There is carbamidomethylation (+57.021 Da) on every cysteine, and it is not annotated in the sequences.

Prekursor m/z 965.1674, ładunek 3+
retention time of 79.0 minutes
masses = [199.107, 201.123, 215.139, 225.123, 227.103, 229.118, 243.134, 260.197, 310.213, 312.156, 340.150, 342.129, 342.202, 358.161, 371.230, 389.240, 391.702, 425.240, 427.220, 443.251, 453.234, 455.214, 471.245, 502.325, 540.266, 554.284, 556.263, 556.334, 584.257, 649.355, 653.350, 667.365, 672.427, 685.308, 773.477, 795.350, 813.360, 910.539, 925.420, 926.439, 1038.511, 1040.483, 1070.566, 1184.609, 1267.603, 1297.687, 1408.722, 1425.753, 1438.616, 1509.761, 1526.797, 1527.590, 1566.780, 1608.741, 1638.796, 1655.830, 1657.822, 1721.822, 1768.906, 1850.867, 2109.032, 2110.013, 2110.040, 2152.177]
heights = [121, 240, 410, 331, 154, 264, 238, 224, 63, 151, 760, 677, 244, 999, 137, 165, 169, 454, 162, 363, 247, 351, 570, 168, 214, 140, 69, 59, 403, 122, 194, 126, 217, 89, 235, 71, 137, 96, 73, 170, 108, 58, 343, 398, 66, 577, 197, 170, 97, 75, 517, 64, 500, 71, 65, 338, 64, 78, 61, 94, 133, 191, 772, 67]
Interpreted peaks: internal PE-CO 199.107, internal TV 201.123, a2 215.139, b2-H2O 225.123, internal PE 227.103, internal LD 229.118, b2 243.134, y2 260.197, b3-H2O 340.150, internal PED 342.129, internal LDL 342.202, b3 358.161, y3-H2O 371.230, y3 389.240, internal TVPE 427.220, a4 443.251, b4-H2O 453.234, internal PEDL 455.214, b4 471.245, y4 502.325, internal PEDLE 584.257, y11++ 649.355, b6-H2O 667.365, y6 672.427, internal PEDLET 685.308, y7 773.477, y8 910.539, y9 1070.566, y10 1184.609, y11 1297.687, y12-NH3 1408.722, y12 1425.753, y13-NH3 1509.761, y13 1526.797, y14 1655.830, y18 2110.040
Assignment: ELDLITVPEDLETQLNCHTGLLEIK
Confidence in the match: firm, 99%
Competing matches: nothing close
Chemical formula: C126H209N31O44S
Calculated monoisotopic mass: 2892.4790 Da
Error: +0.5 ppm
Explained intensity: 76%
Cleavages seen: 16 of 24
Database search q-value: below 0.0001
Protein match: TGc domain-containing protein (A0A5K4F232)
Position in protein: 554-578
Species: Schistosoma mansoni
Observed mass: 2892.480 Da
Residues the ladder does not order: E1-L2, I5-V7, P8-L11, G20-L21, I24-K25

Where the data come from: Taxonomy: Schistosoma mansoni. The proteins were cleaved with trypsin.